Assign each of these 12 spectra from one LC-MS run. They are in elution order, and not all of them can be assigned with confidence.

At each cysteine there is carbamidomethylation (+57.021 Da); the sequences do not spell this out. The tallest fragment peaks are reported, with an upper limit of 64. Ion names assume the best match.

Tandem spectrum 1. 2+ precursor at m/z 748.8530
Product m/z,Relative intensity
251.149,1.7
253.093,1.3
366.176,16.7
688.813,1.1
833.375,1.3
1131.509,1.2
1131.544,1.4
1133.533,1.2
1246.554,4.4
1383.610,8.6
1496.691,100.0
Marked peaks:
1496.69	p
366.18	b3
1383.61	y13
1246.55	y12
251.15	b2
Assignment: IHDPTTSNSQGPDK
Conf.: tentative
Also possible: none
Observed mass: 1495.691 Da

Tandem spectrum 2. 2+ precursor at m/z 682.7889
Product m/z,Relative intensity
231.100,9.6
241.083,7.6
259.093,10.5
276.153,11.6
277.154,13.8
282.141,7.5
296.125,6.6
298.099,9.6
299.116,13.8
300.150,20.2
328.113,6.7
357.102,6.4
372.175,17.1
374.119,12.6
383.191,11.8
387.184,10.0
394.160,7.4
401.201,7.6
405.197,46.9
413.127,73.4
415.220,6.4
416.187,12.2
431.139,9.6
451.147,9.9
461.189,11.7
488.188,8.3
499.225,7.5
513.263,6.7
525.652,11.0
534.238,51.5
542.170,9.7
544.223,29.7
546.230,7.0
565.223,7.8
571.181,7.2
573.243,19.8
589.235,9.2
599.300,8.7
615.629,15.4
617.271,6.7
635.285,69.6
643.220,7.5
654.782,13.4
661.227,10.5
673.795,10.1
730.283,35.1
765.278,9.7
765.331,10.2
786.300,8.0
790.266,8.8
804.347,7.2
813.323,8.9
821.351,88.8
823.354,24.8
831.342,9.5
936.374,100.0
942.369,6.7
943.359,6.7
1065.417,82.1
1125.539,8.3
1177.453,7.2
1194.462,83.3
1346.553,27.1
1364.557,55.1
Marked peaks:
1364.56	p
534.24	y4
405.20	y3
573.24	b5
461.19	y7^2
276.15	y2
673.80	p-H2O^2
387.18	y3-H2O
831.34	b7
813.32	b7-H2O
942.37	b8-H2O
943.36	b8-NH3
Assignment: KGEEEEEEEEK
Conf.: confident
Also possible: none
PTMs: none
Calculated monoisotopic mass: 1363.5627 Da
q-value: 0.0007
Source protein: Nucleolar protein (NOP8, A6ZN68)
Observed mass: 1363.563 Da

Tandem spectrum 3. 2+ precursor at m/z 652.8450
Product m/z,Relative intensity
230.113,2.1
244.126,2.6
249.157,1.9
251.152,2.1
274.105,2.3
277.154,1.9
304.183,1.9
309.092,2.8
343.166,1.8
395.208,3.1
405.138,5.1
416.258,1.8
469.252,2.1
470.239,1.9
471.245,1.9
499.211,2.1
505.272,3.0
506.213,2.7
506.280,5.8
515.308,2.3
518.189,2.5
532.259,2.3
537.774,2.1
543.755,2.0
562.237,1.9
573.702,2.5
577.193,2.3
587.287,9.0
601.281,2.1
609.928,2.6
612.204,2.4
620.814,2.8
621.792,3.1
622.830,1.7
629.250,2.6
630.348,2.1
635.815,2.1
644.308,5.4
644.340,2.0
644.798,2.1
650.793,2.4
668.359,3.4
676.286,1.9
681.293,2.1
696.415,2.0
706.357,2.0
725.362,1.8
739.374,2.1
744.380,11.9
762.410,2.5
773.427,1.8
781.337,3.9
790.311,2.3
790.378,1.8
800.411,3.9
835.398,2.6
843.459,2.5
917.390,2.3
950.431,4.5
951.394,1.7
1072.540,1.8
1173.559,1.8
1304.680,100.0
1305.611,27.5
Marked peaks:
950.43	y8
800.41	b7
668.36	b6-H2O
505.27	y4
835.40	y7
532.26	y9^2
706.36	y6
644.34	p-NH3^2
277.15	y2-NH3
Assignment: KLIDESNPNFK
Conf.: fairly confident
Also possible: none
PTMs: none
Calculated monoisotopic mass: 1303.6772 Da
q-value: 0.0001
Source protein: Pheromone-processing carboxypeptidase KEX1 (KEX1, P09620)
Observed mass: 1303.675 Da

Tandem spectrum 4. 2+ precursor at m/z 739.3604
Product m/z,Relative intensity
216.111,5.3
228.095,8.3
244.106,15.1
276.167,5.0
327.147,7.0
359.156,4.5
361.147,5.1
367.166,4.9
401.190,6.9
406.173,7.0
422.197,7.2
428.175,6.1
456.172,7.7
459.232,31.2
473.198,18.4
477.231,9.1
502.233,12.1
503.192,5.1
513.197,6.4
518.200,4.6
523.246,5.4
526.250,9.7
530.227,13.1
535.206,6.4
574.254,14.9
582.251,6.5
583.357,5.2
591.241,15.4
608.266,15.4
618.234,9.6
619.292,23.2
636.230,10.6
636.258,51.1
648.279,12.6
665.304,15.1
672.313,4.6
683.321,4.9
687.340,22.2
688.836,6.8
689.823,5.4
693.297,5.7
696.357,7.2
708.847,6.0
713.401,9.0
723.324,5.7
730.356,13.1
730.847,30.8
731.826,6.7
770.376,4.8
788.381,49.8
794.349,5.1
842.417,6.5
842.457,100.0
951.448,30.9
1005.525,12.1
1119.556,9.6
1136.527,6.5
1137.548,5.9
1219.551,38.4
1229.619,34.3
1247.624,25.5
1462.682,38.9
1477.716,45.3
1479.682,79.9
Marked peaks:
842.46	y8
636.26	b5
1477.72	p
1229.62	y11-H2O
730.85	p-NH3^2
1247.62	y11
473.20	b4
608.27	a5
730.36	p-H2O^2
1005.53	y9
526.25	int PELAD
1119.56	y10
456.17	b4-NH3
406.17	int QNY
688.84	y12^2
359.16	b3
Assignment: TEQNYPELADAVK
Conf.: fairly confident
Also possible: none
PTMs: none
Calculated monoisotopic mass: 1476.7096 Da
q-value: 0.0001
Source protein: Guanosine-diphosphatase (GDA1, P32621)
Observed mass: 1476.706 Da

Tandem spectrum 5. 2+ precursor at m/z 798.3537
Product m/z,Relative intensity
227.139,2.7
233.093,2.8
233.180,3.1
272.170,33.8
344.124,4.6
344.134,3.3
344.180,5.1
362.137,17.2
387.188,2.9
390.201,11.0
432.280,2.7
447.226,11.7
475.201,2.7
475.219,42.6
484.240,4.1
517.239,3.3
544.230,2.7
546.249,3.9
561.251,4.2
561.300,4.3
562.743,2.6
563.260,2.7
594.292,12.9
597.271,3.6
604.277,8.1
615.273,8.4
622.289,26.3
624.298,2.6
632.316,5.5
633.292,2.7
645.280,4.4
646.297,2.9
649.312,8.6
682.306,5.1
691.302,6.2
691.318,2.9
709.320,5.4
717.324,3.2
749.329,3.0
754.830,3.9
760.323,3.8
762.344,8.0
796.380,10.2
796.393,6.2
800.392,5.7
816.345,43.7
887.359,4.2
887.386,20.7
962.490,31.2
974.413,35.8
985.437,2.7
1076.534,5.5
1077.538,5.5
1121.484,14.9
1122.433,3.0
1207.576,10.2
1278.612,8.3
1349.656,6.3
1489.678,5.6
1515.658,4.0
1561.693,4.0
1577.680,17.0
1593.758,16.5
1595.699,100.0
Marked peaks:
1595.70	p
816.35	y7
475.22	b4
974.41	y9
272.17	y2
622.29	b5
887.39	y8
362.14	b3
1121.48	y10
594.29	a5
447.23	a4
390.20	int ELF
604.28	b5-H2O
762.34	b7-H2O
709.32	b6
344.18	int TEL
682.31	y12^2
344.12	b3-H2O
645.28	y5
561.25	y10^2
233.09	b2
Assignment: MTELFSAGNEEDPR
Conf.: confident
Also possible: none
PTMs: none
Calculated monoisotopic mass: 1594.6933 Da
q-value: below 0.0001
Source protein: Endopolyphosphatase (PPN1, Q04119)
Observed mass: 1594.693 Da

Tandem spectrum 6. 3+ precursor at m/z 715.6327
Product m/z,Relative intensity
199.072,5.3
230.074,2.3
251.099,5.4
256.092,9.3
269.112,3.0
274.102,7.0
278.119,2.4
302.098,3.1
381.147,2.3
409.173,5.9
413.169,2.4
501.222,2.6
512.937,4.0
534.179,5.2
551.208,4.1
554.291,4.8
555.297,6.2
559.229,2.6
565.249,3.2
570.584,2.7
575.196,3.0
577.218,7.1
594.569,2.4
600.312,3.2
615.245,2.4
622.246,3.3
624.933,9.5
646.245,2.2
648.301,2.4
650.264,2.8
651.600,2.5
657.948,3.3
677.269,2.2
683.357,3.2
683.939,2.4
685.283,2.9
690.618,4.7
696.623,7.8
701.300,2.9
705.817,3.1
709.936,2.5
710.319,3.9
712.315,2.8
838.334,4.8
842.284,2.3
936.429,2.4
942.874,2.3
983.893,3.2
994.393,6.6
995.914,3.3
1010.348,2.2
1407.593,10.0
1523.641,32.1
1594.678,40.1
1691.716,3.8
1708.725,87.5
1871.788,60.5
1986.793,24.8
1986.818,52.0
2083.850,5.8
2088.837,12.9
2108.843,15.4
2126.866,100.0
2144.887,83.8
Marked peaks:
1708.73	y14
2144.89	p
1871.79	y15
1986.82	y16
1594.68	y13
1523.64	y12
256.09	b3-H2O
696.62	y17^3
274.10	b3
534.18	b5-NH3
554.29	y4
551.21	b5
622.25	b6
302.10	int ADD
Assignment: GTDYNADDLMHDDQPFYK
Conf.: fairly confident
Also possible: none
PTMs: none
Calculated monoisotopic mass: 2143.8793 Da
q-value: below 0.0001
Source protein: Low-affinity glucose transporter HXT4 (HXT4, P32467)
Observed mass: 2143.876 Da

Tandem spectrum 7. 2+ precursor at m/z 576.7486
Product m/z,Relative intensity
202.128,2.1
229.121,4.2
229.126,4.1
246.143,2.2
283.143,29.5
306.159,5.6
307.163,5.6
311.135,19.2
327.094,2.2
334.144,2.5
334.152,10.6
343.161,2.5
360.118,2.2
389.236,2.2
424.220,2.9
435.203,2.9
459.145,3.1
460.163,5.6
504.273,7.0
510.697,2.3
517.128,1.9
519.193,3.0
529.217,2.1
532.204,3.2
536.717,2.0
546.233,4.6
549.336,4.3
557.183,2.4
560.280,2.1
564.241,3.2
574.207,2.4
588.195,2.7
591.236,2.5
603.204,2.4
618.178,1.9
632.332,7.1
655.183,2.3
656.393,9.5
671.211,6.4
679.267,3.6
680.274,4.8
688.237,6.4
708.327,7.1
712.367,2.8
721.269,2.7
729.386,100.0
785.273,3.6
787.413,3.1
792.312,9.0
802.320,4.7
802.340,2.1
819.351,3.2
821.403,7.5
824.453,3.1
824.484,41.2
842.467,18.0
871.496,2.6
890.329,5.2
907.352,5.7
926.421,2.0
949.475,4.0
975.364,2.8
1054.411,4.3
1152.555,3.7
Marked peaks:
334.15	b2
907.35	b7
306.16	a2
890.33	b7-NH3
802.32	y7-NH3
546.23	b4-H2O
679.27	b5
564.24	b4
435.20	b3
343.16	y3-NH3
246.14	y2
Assignment: FWTEDNNNL
Conf.: fairly confident
Also possible: none
PTMs: none
Calculated monoisotopic mass: 1151.4884 Da
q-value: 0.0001
Source protein: Pheromone alpha factor receptor (STE2, D6VTK4)
Observed mass: 1151.483 Da

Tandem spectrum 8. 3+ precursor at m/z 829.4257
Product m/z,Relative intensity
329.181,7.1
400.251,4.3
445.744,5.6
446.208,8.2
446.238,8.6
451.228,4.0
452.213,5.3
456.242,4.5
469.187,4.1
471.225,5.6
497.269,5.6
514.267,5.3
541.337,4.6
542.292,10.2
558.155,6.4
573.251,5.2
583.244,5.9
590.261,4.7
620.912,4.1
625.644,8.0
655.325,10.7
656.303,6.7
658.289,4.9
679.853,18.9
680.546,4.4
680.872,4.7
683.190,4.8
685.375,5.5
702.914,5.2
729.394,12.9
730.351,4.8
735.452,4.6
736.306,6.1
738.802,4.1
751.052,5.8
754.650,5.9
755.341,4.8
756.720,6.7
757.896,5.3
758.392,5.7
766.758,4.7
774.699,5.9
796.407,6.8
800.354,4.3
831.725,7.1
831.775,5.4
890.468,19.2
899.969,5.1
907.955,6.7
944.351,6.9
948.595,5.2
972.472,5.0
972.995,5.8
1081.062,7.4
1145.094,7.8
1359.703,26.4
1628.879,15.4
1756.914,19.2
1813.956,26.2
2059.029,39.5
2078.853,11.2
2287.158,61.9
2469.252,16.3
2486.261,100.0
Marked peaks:
2486.26	p
2059.03	y20
1813.96	y18
890.47	y8
1756.91	y17
679.85	y13^2
729.39	y14^2
655.33	b6-H2O
542.29	b5
329.18	b3
656.30	b6-NH3
973.00	y19^2
758.39	y15^2 M+1
445.74	y8^2
757.90	y15^2
972.47	b9
730.35	b7
541.34	y5
Assignment: TVQVNMGELGVPNGSLPDHPPTVK
Conf.: fairly confident
Also possible: none
PTMs: none
Calculated monoisotopic mass: 2485.2635 Da
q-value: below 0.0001
Source protein: Medium-chain fatty acid ethyl ester synthase/esterase 2 (EHT1, P38295)
Observed mass: 2485.255 Da

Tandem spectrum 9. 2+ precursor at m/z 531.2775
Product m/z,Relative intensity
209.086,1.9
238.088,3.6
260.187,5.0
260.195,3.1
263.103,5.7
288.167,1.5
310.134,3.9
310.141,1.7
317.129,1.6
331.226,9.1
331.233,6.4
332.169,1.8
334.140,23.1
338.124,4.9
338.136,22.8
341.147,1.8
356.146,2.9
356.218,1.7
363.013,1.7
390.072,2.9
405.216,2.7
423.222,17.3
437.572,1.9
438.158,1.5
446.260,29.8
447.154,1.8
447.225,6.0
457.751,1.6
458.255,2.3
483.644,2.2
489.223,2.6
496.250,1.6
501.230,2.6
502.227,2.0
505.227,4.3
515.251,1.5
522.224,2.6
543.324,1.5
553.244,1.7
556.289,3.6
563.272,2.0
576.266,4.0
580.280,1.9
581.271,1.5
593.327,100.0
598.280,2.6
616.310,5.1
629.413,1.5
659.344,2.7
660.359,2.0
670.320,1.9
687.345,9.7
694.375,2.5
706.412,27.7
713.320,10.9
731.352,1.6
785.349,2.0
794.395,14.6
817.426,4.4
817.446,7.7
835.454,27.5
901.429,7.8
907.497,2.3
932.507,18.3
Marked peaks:
593.33	y5
446.26	y4
706.41	y6
835.45	y7
334.14	int FDA
338.14	b3-H2O
932.51	y8
817.45	y7-H2O
331.23	y3
447.23	int IFDA
263.10	int FD
505.23	int EIFD
260.20	y2
356.15	b3
598.28	b5-H2O
457.75	y8-H2O^2
Assignment: EPEIFDAIK
Conf.: confident
Also possible: none
PTMs: none
Calculated monoisotopic mass: 1060.5441 Da
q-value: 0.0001
Source protein: Phosphoenolpyruvate carboxykinase (ATP) (PCK1, P10963)
Observed mass: 1060.540 Da

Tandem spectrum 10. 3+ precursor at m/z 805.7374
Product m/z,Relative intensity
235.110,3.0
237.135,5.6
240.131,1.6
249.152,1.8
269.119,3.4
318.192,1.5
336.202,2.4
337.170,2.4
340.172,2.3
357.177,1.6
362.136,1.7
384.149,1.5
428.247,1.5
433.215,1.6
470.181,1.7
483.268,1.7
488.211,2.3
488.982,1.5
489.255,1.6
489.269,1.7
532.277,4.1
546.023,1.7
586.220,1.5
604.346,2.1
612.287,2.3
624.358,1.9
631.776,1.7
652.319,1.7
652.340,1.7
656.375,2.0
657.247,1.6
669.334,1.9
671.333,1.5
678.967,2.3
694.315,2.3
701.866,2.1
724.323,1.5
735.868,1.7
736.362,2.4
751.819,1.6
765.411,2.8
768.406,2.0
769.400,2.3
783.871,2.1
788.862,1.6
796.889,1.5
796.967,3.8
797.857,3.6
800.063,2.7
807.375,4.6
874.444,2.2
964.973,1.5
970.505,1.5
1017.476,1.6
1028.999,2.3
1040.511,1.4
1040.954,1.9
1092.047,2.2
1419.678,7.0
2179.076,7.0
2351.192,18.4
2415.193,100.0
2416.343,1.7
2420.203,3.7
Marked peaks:
2415.19	p
1419.68	y12
2179.08	y19
237.14	b2
765.41	y6
800.06	p-NH3^3
336.20	b3
768.41	b7
669.33	b6
483.27	b4
489.27	y4
318.19	b3-H2O
1040.51	y18^2
Assignment: HVVFGEVLDGM[Oxidation]DVVHYIENVK
Conf.: fairly confident
Also possible: none
PTMs: oxidation on M11
Calculated monoisotopic mass: 2414.1940 Da
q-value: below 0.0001
Source protein: Peptidyl-prolyl cis-trans isomerase D (CPR5, P35176)
Observed mass: 2414.190 Da

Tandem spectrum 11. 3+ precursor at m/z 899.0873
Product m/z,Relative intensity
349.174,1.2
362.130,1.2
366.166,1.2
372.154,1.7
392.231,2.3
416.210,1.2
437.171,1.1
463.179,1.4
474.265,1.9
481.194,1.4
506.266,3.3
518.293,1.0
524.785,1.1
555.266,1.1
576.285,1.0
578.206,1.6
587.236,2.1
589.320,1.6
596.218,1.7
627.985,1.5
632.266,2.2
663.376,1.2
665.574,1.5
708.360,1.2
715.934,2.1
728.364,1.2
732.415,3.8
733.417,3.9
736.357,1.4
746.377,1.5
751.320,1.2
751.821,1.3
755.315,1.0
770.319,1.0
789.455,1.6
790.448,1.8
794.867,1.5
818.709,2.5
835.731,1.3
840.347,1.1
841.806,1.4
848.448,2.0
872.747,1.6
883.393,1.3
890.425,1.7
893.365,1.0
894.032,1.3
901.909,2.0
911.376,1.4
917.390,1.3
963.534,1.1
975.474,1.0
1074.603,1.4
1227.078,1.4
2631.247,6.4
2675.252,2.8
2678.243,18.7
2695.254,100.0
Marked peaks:
2695.25	p
733.42	y6
848.45	y7
474.27	y8^2
589.32	y10-H2O^2
1227.08	y20^2
416.21	y7-NH3^2
555.27	b9^2
524.79	y9^2
Assignment: ELMDEIHQLEDM[Oxidation]FTVDSETLRK
Conf.: tentative
Also possible: ELM[Oxidation]DEIHQLEDMFTVDSETLRK [tentative]
Source protein: Hexokinase-1 (HXK1, P04806)
Observed mass: 2694.240 Da

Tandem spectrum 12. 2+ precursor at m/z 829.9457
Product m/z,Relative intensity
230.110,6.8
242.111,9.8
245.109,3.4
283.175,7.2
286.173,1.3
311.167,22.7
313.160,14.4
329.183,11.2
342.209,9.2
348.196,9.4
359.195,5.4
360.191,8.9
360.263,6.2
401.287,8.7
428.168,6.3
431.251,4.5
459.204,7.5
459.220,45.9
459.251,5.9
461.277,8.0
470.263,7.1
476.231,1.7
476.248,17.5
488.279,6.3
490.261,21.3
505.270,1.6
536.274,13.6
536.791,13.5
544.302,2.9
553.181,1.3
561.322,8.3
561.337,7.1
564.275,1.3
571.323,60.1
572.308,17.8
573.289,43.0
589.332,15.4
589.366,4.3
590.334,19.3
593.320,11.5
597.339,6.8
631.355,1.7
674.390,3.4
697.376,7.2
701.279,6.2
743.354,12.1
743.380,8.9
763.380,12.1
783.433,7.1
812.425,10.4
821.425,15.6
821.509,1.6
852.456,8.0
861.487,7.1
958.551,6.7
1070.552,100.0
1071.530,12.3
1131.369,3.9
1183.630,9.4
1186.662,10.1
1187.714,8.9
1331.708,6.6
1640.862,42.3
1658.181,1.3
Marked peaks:
1070.55	y10
571.32	b5-H2O
459.22	b4-NH3
573.29	y5
311.17	b3-H2O
572.31	b5-NH3
476.25	b4
821.43	p-NH3^2
589.33	b5
329.18	b3
1183.63	y11
743.38	y7
461.28	int TVFL
561.34	a5
230.11	b2
597.34	int PMVGLV
359.20	y3
245.11	y2-NH3
Assignment: QTVFLPMVGLVDPDK
Conf.: confident
Also possible: none
PTMs: none
Calculated monoisotopic mass: 1657.8749 Da
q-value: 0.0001
Source protein: 26S proteasome regulatory subunit 6A (RPT5, P33297)
Observed mass: 1657.877 Da

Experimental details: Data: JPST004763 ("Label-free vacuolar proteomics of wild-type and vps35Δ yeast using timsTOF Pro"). Sample origin: Saccharomyces cerevisiae. Sample conditions: strain: BY4741; material: isolated vacuoles; genotype: vps35 deletion; time: stationary phase. The peptides result from digestion with trypsin. Data were collected on timsTOF Pro.